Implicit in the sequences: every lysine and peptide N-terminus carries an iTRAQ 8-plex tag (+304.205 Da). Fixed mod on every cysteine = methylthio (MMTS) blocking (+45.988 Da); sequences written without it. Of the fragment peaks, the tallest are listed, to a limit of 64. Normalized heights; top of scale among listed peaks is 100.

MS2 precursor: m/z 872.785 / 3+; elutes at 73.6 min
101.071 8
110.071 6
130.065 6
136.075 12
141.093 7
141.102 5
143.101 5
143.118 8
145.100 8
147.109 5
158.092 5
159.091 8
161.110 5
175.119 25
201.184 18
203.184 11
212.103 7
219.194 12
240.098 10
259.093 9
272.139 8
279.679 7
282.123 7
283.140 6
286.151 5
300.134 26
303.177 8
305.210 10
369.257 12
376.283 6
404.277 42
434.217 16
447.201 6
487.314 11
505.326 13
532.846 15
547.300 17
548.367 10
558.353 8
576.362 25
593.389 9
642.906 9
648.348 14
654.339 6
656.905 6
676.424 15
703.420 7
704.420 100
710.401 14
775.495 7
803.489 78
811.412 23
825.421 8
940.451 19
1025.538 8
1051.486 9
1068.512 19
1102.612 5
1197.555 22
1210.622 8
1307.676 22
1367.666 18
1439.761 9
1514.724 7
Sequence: VTSQVPWFGIEQEYTLMQR (0.99)
Calculated monoisotopic mass: 2615.3361 Da
Intensity explained: 37%
Bond coverage: 13 of 18
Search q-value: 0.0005
Residues whose order the peaks leave open: S3-W7, G9-I10
Peak identities: 101.071 Q immonium, 136.075 Y immonium, 158.092 y1-17, 159.091 W immonium, 175.119 y1, 286.151 y2-17, 303.177 y2, 305.210 whole tag, 376.283 a1, 404.277 b1, 434.217 y3, 487.314 b2-18, 505.326 b2, 547.300 y4, 648.348 y5, 811.412 y6, 940.451 y7, 1051.486 y8-17, 1068.512 y8, 1102.612 b7, 1197.555 y9, 1367.666 y11, 1514.724 y12

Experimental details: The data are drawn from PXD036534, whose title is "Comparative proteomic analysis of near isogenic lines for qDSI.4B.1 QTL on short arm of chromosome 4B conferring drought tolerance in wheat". The sample material stems from Triticum aestivum. Near-isogenic wheat lines differing at the drought tolerance QTL qDSI.4B.1 on chromosome 4BS (tolerant versus susceptible isolines) were grown under well-watered or drought stress conditions, and flag leaves were sampled 7 days after anthesis. Leaf proteomes were compared by iTRAQ 8-plex labelling to find proteins behind the tolerance, with three biological replicates. Conditions of this sample: strain: near-isogenic line pair qDSI.4B.1-8; material: flag leaf; time: 7 days after anthesis; fraction: 8. Enzyme used for proteolysis: trypsin. MS instrument: Q Exactive HF.